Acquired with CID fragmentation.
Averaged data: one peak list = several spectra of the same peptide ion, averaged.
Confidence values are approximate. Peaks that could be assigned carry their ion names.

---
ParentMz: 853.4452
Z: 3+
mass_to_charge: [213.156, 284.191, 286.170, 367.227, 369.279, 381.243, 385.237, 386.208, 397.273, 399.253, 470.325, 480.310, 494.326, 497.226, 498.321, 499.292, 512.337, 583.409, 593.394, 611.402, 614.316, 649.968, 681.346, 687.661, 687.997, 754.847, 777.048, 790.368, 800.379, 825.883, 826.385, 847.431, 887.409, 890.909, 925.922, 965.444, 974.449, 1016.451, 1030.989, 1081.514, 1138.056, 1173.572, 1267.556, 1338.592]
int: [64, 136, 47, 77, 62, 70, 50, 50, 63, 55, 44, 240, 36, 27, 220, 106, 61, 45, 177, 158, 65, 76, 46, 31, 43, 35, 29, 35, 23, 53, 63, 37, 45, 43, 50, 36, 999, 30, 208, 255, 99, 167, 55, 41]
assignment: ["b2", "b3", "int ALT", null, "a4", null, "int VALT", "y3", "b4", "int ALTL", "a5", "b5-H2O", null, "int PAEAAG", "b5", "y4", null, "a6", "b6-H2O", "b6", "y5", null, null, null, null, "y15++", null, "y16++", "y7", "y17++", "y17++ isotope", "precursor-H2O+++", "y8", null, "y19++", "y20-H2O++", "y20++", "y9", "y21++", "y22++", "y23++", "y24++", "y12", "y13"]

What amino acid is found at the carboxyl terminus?
R = arginine.

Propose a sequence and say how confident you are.
IVALTLPAEAAGLAGGHESADDLPNR (confidence 0.99)

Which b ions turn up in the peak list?
b2, b3, b4, b5 and b6.

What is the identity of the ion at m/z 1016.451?
m/z 1016.451: y9, the last 9 residues (ESADDLPNR), charge 1+.

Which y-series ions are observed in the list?
y3, y4, y5, y7, y8, y9, y12, y13, y15, y16, y17, y19, y20, y21, y22, y23 and y24.

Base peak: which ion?
Assignment for m/z 974.449: y20++, i.e. the last 20 residues (PAEAAGLAGGHESADDLPNR), charge 2+.